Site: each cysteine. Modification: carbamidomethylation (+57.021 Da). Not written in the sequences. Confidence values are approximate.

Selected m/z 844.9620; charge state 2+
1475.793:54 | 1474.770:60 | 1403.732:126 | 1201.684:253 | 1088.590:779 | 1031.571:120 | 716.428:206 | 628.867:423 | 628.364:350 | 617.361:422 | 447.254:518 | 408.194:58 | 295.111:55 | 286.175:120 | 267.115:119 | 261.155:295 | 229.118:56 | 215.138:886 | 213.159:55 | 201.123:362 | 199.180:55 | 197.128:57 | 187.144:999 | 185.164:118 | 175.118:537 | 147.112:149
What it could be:
  TLADSLGTDVVGISVGGK (prob. 0.90)
Chemical formula: C72H125N19O27
Theoretical neutral mass: 1687.8992 Da
Cleavages seen: 10 of 17
Neutral mass: 1687.909 Da
Peaks accounted for:
y1	147.112
y3	261.155
y5	447.254
y7	617.361
y8	716.428
y11	1031.571
y12	1088.590
y13	1201.684
y15	1403.732
y16	1474.770
b2	215.138
b3	286.175
b2-H2O	197.128
a2	187.144
internal SL	201.123

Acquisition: The peptides come from proteins digested with trypsin. Analysis was carried out on Q Exactive HF.